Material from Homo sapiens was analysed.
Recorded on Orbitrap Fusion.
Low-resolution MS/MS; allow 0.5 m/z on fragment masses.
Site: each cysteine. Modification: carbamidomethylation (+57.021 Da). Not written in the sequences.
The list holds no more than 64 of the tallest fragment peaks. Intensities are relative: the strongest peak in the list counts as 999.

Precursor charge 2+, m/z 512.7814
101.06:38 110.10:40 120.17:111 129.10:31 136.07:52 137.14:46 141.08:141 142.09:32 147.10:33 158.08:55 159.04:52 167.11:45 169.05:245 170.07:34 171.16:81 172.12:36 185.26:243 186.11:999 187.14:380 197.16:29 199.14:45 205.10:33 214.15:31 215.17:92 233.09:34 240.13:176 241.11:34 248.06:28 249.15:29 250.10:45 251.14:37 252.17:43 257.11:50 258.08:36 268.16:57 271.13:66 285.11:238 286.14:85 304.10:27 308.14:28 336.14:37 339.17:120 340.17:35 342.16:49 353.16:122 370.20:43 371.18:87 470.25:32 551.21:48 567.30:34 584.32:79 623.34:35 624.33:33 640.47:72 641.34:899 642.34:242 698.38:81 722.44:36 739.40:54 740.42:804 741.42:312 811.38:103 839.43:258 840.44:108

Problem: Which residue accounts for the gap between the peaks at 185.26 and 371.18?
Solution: Taking the difference yields 185.92, in agreement with tryptophan (W), residue mass 186.08.

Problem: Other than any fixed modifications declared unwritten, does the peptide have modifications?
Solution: Yes, this peptide has a heavy SILAC label on R9.

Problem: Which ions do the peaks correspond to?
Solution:
- 158.08: a2
- 167.11: y1-H2O
- 169.05: b2-NH3
- 185.26: y1
- 186.11: b2
- 257.11: a3
- 268.16: b3-NH3
- 285.11: b3
- 353.16: y2-H2O
- 371.18: y2
- 470.25: y3
- 567.30: y4-NH3
- 584.32: y4
- 623.34: y5-H2O
- 641.34: y5
- 642.34: y5 iso1
- 722.44: y6-H2O
- 740.42: y6
- 741.42: y6 iso1
- 839.43: y7
- 840.44: b8

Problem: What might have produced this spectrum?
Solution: ANVVGNVWR(+10.01)
Assignment confidence: firm, 99%
Alternatives: none found

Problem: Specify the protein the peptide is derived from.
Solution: Mannosyl-oligosaccharide glucosidase (MOGS, Q13724), residues 789 to 797.

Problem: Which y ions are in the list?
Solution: y1, y2, y3, y4, y5, y6 and y7.